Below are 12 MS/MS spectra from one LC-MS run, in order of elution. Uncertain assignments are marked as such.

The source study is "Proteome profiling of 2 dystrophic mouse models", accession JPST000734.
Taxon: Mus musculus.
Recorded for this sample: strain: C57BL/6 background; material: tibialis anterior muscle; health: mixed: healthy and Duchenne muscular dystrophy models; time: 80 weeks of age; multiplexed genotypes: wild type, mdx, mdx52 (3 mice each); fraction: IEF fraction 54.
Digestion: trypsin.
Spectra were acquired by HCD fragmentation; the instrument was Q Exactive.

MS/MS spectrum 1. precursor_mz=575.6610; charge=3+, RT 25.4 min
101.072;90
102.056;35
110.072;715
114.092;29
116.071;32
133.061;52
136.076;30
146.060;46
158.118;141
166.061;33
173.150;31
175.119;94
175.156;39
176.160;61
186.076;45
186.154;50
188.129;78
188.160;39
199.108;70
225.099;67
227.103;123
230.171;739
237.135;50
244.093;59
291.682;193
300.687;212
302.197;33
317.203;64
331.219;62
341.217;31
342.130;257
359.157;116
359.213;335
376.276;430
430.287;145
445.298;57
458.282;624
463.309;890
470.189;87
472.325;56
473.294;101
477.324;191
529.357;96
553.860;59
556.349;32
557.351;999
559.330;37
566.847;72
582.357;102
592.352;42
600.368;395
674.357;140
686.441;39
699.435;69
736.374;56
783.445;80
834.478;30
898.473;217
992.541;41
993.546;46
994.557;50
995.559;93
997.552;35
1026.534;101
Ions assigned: 557.351 = b3 | 463.309 = y2 | 230.171 = tag ion | 110.072 = imm(H) | 458.282 = b2 | 376.276 = y1 | 600.368 = y3 | 359.213 = b1 | 342.130 = int(PED) | 898.473 = b6 | 300.687 = y3++ | 291.682 = y3-H2O++ | 430.287 = a2 | 227.103 = int(PE) | 582.357 = y3-H2O | 1026.534 = b7 | 529.357 = a3 | 101.072 = imm(Q) | 470.189 = int(PEDQ) | 783.445 = b5 | 199.108 = int(PE-CO) | 699.435 = y4 | 225.099 = int(HS) | 331.219 = a1 | 244.093 = int(DQ) | 445.298 = y2-H2O | 237.135 = int(VH) | 102.056 = imm(E) | 341.217 = y4-H2O++
Peptide: [TMT6plex]-EVVPEDQVHSK[TMT6plex] 99%
Mass error: +5.9 ppm; Protein's organism: Mus musculus; Specificity: one end was not made by the enzyme

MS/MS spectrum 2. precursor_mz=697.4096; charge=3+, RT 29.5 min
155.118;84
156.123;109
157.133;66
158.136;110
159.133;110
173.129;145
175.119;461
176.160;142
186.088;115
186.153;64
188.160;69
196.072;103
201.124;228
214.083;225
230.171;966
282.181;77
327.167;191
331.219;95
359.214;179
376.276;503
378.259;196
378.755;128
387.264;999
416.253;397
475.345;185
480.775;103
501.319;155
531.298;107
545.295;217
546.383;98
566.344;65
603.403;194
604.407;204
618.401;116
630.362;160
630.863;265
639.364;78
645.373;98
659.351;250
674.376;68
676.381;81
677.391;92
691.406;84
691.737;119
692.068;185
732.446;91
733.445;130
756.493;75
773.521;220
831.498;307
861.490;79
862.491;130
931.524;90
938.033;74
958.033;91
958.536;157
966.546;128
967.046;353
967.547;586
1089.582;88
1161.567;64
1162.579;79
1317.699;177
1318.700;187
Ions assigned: none made
Peptide: no confident match

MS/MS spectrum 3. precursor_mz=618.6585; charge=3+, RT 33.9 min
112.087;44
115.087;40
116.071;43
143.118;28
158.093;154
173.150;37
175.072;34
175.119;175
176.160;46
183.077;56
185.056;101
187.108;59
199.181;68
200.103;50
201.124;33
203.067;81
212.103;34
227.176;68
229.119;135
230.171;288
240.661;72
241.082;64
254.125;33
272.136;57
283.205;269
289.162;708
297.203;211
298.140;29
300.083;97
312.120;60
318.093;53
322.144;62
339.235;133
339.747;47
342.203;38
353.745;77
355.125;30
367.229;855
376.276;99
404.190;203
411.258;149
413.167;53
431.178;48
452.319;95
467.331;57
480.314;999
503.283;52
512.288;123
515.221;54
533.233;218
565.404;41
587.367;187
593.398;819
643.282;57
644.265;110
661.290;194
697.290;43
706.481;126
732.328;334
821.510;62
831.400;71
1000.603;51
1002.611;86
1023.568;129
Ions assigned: 480.314 = b2 | 367.229 = b1 | 593.398 = b3 | 289.162 = y3 | 732.328 = y7 | 230.171 = tag ion | 533.233 = y5 | 297.203 = b3++ | 404.190 = y4 | 661.290 = y6 | 175.119 = y1 | 158.093 = y1-NH3 | 411.258 = b5++ | 229.119 = int(ID) | 339.235 = a1 | 1023.568 = b7 | 706.481 = b4 | 512.288 = b7++ | 644.265 = y6-NH3 | 185.056 = int(DS-H2O) | 300.083 = int(DSD-H2O) | 452.319 = a2 | 203.067 = int(DS) | 353.745 = b4++ | 240.661 = b2++ | 831.400 = y8 | 199.181 = int(IL-CO) | 227.176 = int(IL) | 322.144 = y6-H2O++ | 821.510 = b5 | 272.136 = y3-NH3 | 643.282 = y6-H2O | 515.221 = y5-H2O | 318.093 = int(DSD) | 503.283 = b7-H2O++ | 200.103 = int(AQ) | 431.178 = int(IDSD) | 112.087 = imm(R-NH3) | 565.404 = a3 | 342.203 = int(LID) | 175.072 = int(DS-CO) | 201.124 = int(ID-CO)
Peptide: [TMT6plex]-HILIDSDVAQEDGGR 75%

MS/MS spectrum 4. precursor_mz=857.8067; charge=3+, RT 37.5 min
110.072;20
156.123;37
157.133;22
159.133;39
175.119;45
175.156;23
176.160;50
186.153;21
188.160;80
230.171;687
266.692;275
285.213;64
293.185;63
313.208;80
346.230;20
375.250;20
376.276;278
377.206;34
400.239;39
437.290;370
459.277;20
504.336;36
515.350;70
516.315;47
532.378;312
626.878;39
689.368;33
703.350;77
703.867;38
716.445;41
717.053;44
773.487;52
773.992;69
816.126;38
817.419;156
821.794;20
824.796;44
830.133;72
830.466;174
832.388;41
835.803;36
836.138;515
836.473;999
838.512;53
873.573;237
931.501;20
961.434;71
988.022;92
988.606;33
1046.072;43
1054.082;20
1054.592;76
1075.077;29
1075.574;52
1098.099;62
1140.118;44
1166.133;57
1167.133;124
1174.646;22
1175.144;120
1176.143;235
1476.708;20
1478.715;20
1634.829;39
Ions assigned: 836.473 = parent-CH4SO+++ 13C | 230.171 = tag ion | 836.138 = parent-CH4SO+++ | 437.290 = y5++ | 532.378 = y2 | 376.276 = y1 | 266.692 = y2++ | 873.573 = y5 | 703.350 = b5-CH4SO | 1054.592 = y14++ 13C | 961.434 = b7-CH4SO | 515.350 = y2-NH3 | 773.992 = y9++ 13C | 773.487 = y9++ | 832.388 = b6-CH4SO | 400.239 = b2-CH4SO | 377.206 = b1 | 988.606 = y6 | 1054.082 = y14++
Peptide: [TMT6plex]-M[Oxidation]SSSEEESK[TMT6plex]IDLLDRK[TMT6plex] selected as M+1 85%
Protein's organism: Mus musculus

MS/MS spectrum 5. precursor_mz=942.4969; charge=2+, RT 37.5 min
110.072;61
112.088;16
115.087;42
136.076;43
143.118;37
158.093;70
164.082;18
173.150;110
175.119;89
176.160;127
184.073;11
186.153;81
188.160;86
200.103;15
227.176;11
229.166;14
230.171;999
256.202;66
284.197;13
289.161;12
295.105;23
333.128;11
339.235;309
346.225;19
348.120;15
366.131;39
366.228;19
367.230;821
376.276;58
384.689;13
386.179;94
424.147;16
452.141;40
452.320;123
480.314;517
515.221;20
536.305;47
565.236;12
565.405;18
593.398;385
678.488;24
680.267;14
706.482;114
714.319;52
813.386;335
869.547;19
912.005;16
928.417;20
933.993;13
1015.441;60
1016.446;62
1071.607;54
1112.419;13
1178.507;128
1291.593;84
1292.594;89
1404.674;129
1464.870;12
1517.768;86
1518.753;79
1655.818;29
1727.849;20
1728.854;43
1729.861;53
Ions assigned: 230.171 = tag ion | 367.230 = b1 | 480.314 = b2 | 593.398 = b3 | 813.386 = y8 | 339.235 = a1 | 1404.674 = y13 | 1178.507 = y11 | 452.320 = a2 | 706.482 = b4 | 386.179 = y4 | 175.119 = y1 | 1292.594 = y12 13C | 1517.768 = y14 | 1291.593 = y12 | 158.093 = y1-NH3 | 1016.446 = y10 13C | 110.072 = imm(H) | 1015.441 = y10 | 1071.607 = b7 | 714.319 = y7 | 536.305 = b7++ | 136.076 = imm(Y) | 366.131 = int(YSD) | 678.488 = a4 | 928.417 = y9 | 515.221 = y5 | 869.547 = b5 | 565.405 = a3 | 112.088 = imm(R-NH3) | 348.120 = int(YSD-H2O) | 200.103 = int(AQ) | 289.161 = y3 | 227.176 = int(IL)
Peptide: [TMT6plex]-HILIYSDVAQED[Dehydrated]GGR 90%
Mass error: +2.8 ppm; Protein's organism: Mus musculus

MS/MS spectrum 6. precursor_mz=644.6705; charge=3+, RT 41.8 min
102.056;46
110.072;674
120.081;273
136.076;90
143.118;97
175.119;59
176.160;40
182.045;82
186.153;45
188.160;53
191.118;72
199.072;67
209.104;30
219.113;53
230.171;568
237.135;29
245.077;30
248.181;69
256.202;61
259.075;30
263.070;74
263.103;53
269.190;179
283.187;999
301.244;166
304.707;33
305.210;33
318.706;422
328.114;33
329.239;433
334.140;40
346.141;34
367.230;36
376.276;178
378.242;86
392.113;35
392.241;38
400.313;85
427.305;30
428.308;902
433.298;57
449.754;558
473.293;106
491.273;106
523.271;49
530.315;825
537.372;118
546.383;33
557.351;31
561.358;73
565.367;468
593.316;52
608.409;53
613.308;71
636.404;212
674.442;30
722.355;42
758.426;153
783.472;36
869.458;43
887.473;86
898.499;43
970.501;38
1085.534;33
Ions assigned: 283.187 = b3++ | 428.308 = b2 | 530.315 = y3 | 110.072 = imm(H) | 230.171 = tag ion | 449.754 = b6++ | 565.367 = b3 | 329.239 = b1 | 318.706 = b4++ | 120.081 = imm(F) | 636.404 = b4 | 376.276 = y1 | 301.244 = a1 | 758.426 = y5 | 537.372 = a3 | 473.293 = y2 | 887.473 = y6 | 400.313 = a2 | 263.070 = int(DM[Oxidation]) | 191.118 = int(AF-CO) | 219.113 = int(AF) | 263.103 = int(FD) | 608.409 = a4 | 523.271 = b7++ | 102.056 = imm(E) | 869.458 = y6-H2O | 898.499 = b6 | 334.140 = int(AFD) | 970.501 = y7-CH4SO | 392.241 = b5++ | 783.472 = b5 | 392.113 = int(DM[Oxidation]E) | 1085.534 = y8-CH4SO | 209.104 = int(HA) | 245.077 = int(ED) | 237.135 = int(VH)
Peptide: [TMT6plex]-VVHAFDM[Oxidation]EDLGD[Dehydrated]K[TMT6plex] 90%
Mass error: +1.7 ppm; Protein's organism: Mus musculus

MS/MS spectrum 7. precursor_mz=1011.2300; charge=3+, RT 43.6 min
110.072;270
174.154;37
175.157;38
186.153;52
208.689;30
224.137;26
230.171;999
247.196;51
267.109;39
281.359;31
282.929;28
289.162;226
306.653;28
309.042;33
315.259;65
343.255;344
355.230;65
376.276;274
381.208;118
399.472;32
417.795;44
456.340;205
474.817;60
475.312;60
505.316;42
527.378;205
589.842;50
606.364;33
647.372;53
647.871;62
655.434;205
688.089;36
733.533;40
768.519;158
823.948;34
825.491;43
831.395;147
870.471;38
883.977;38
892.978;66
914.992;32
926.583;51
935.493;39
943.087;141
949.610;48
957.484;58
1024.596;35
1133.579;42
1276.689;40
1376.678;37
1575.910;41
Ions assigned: 230.171 = tag ion | 343.255 = b1 | 376.276 = y1 | 110.072 = imm(H) | 456.340 = b2 | 655.434 = b4 | 527.378 = b3 | 768.519 = b5 | 315.259 = a1 | 647.871 = b10++ 13C | 475.312 = y4++ | 647.372 = b10++ | 926.583 = b7 | 589.842 = y6++ | 949.610 = y4 | 417.795 = y3++ | 733.533 = y2 | 267.109 = int(EH)
Peptide: [TMT6plex]-ILAQITGTEHLTESENDN[Deamidated]TK[TMT6plex]K[TMT6plex] selected as M+1 85%
Protein's organism: Mus musculus

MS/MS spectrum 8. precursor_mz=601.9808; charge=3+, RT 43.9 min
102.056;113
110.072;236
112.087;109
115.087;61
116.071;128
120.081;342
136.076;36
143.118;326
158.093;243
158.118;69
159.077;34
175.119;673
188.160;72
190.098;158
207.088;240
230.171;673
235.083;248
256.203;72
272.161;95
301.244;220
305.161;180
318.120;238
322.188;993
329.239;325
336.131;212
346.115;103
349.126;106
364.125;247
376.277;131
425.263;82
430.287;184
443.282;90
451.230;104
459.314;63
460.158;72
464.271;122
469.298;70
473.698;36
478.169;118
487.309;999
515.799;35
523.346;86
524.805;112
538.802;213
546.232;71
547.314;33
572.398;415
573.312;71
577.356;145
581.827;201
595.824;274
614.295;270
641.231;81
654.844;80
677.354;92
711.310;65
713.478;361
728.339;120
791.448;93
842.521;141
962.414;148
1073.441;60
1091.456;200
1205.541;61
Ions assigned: 487.309 = b3 | 322.188 = y2 | 175.119 = y1 | 230.171 = tag ion | 713.478 = b5 | 120.081 = imm(F) | 329.239 = b1 | 595.824 = b9++ | 614.295 = y4 | 235.083 = int(N[Ammonia-loss]H) | 364.125 = int(EN[Ammonia-loss]H) | 158.093 = y1-NH3 | 207.088 = int(N[Ammonia-loss]H-CO) | 110.072 = imm(H) | 301.244 = a1 | 538.802 = b8++ | 1091.456 = y8 | 430.287 = b2 | 305.161 = y2-NH3 | 962.414 = y7 | 842.521 = b6 | 728.339 = y5 | 478.169 = int(EN[Ammonia-loss]HN) | 102.056 = imm(E) | 112.087 = imm(R-NH3) | 349.126 = int(N[Ammonia-loss]HN) | 451.230 = y3 | 346.115 = int(EN[Ammonia-loss]H-H2O) | 272.161 = int(TGL) | 677.354 = b10++ | 546.232 = y8++ | 469.298 = b3-H2O | 711.310 = y5-NH3 | 459.314 = a3 | 1073.441 = y8-H2O | 136.076 = imm(Y) | 159.077 = int(TG)
Peptide: [TMT6plex]-VTGLLEN[Ammonia-loss]HNYEFR 65% or [TMT6plex]-VTGLLENHN[Ammonia-loss]YEFR 5%
Localization is not certain.

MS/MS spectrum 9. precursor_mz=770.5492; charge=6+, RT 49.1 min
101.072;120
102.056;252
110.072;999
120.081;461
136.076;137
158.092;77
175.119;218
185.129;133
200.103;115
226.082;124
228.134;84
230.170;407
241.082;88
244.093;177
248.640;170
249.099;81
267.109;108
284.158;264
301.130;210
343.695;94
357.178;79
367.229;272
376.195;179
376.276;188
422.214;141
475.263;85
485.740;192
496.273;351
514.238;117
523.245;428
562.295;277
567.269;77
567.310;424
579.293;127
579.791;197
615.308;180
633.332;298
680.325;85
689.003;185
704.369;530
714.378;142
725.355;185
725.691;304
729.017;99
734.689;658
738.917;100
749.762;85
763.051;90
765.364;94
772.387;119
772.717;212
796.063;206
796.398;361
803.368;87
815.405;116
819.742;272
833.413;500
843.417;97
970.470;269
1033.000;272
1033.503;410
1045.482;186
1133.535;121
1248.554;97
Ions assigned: 110.072 = imm(H) | 734.689 = b17+++ | 704.369 = y7 | 833.413 = y8 | 120.081 = imm(F) | 523.245 = b7++ | 567.310 = b3 | 1033.503 = b16++ 13C | 230.170 = tag ion | 796.398 = b19+++ 13C | 496.273 = b2 | 633.332 = y6 | 562.295 = y5 | 819.742 = b20+++ | 367.229 = b1 | 1033.000 = b16++ | 970.470 = y9 | 284.158 = b3++ | 102.056 = imm(E) | 175.119 = y1 | 772.717 = b18+++ 13C | 301.130 = int(YH) | 796.063 = b19+++ | 579.791 = b8++ | 485.740 = y9++ | 1045.482 = b7 | 689.003 = b16+++ | 615.308 = b9++ | 376.195 = y3 | 244.093 = int(QD) | 248.640 = b2++ | 714.378 = b4 | 422.214 = b5++ | 136.076 = imm(Y) | 185.129 = int(LA) | 1133.535 = y10 | 101.072 = imm(Q) | 772.387 = b18+++ | 514.238 = b7-H2O++ | 815.405 = y8-H2O | 200.103 = int(AQ) | 267.109 = int(EH) | 1248.554 = y11 | 843.417 = b5 | 475.263 = y4 | 228.134 = int(LN) | 249.099 = int(EH-H2O) | 357.178 = int(ELN) | 158.092 = y1-NH3 | 567.269 = y10++
Peptide: [TMT6plex]-HEAFESDLAAHQDRVEHIAALAQELNELDYHEAASVNSR selected as M+3 90%
Protein's organism: Mus musculus

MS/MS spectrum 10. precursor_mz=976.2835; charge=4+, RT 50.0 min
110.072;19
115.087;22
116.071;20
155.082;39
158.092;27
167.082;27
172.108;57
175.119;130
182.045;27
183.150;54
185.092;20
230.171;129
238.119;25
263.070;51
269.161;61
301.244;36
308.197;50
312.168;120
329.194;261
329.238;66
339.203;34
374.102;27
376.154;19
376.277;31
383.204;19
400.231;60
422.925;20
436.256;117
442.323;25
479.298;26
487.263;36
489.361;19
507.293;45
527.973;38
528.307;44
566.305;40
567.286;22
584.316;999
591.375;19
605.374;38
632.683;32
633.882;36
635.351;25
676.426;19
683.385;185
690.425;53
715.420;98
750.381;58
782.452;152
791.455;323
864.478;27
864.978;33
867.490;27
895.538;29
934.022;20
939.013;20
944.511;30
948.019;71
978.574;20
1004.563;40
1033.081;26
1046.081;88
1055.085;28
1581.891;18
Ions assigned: 584.316 = y6 | 791.455 = b11++ | 329.194 = y3 | 683.385 = y7 | 782.452 = y8 | 175.119 = y1 | 230.171 = tag ion | 312.168 = y3-NH3 | 436.256 = int(PPIQ) | 715.420 = b5 | 1046.081 = b16-H2O++ | 948.019 = b14++ | 329.238 = b1 | 400.231 = y4 | 690.425 = b9++ | 263.070 = int(DM[Oxidation]) | 308.197 = int(PPI) | 507.293 = int(PPIQA) | 528.307 = b11+++ 13C | 566.305 = y6-H2O | 1004.563 = b15++ | 155.082 = int(PG) | 527.973 = b11+++ | 605.374 = b7++ | 487.263 = y5 | 301.244 = a1 | 633.882 = b8++ | 339.203 = int(PIQ) | 895.538 = y9 | 1055.085 = b16++ | 167.082 = int(PS-H2O) | 158.092 = y1-NH3 | 635.351 = int(PPIQAQ) | 442.323 = b2 | 567.286 = y6-NH3 | 185.092 = int(PS) | 978.574 = y10-CH4SO | 939.013 = b14-H2O++ | 422.925 = b8+++ | 376.154 = int(DM[Oxidation]I) | 383.204 = y4-NH3 | 110.072 = imm(H) | 1581.891 = b11
Peptide: [TMT6plex]-VLSAN[Deamidated]K[TMT6plex]HGLSDPSEITPPIQAQDM[Oxidation]IVVPSAPGR selected as M+2 90%
Protein's organism: Mus musculus

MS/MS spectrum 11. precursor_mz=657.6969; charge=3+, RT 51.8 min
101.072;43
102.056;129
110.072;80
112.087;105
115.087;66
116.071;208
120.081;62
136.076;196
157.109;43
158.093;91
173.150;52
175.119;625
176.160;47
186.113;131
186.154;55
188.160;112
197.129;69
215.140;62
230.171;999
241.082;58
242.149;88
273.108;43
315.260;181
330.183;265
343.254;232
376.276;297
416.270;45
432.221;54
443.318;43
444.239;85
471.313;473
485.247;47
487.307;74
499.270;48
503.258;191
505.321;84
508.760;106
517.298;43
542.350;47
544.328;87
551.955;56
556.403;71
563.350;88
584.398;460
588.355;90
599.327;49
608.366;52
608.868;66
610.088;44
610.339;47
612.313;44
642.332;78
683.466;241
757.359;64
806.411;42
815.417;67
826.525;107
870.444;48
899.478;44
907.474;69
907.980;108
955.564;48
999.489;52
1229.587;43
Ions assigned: 230.171 = tag ion | 175.119 = y1 | 471.313 = b2 | 584.398 = b3 | 330.183 = y5++ | 683.466 = b4 | 343.254 = b1 | 503.258 = y4 | 315.260 = a1 | 102.056 = imm(E) | 826.525 = b5 | 508.760 = y8++ | 112.087 = imm(R-NH3) | 158.093 = y1-NH3 | 242.149 = int(QL) | 444.239 = y7++ | 642.332 = y5-NH3 | 556.403 = a3 | 757.359 = y6-NH3 | 432.221 = y3 | 999.489 = y8-NH3 | 870.444 = y7-NH3 | 955.564 = b6 | 485.247 = y4-H2O | 101.072 = imm(Q) | 273.108 = int(E[Methyl]E) | 157.109 = y1-H2O | 443.318 = a2 | 806.411 = y13-NH3++
Peptide: [TMT6plex]-IQLVE[Methyl]EELDRAQER 85% or [TMT6plex]-IQLVEE[Methyl]ELDRAQER 5%
Localization is not certain.
Mass error: +2.7 ppm

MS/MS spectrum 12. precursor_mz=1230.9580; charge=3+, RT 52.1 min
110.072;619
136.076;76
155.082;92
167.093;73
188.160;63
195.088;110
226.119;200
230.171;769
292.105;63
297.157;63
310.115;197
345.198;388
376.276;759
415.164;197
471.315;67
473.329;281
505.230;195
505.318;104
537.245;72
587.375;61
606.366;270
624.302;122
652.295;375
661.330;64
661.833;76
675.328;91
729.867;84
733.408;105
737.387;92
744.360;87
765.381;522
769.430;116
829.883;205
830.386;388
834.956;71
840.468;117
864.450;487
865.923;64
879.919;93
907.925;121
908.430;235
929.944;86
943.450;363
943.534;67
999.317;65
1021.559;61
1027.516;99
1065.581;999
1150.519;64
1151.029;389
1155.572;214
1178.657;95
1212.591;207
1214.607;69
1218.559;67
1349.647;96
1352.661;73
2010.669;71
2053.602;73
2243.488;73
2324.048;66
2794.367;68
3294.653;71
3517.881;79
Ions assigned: 1065.581 = y8 | 230.171 = tag ion | 376.276 = y1 | 110.072 = imm(H) | 765.381 = b4 | 864.450 = b5 | 1151.029 = b19++ 13C | 345.198 = b1 | 830.386 = b12++ 13C | 652.295 = b3 | 943.450 = b15++ | 606.366 = y3 | 908.430 = b14++ 13C | 1155.572 = b7 | 1212.591 = b8 | 829.883 = b12++ | 226.119 = int(GAP) | 415.164 = int(PMAD) | 310.115 = int(HGD) | 505.230 = b2 | 624.302 = a3 | 907.925 = b14++ | 840.468 = y5 | 769.430 = y4 | 195.088 = int(GH) | 505.318 = y2 | 1027.516 = b6 | 1349.647 = b9 | 1178.657 = y9 | 155.082 = int(PG) | 737.387 = a4 | 675.328 = b9++ | 136.076 = imm(Y) | 1352.661 = b23-H2O++ | 167.093 = int(GH-CO) | 1150.519 = b19++ | 297.157 = int(PGAA)
Peptide: [TMT6plex]-DC[Carbamidomethyl]FIVYQGHHGDVGAPMADVILPGAAYTEK[TMT6plex] selected as M+1 99%
Protein's organism: Mus musculus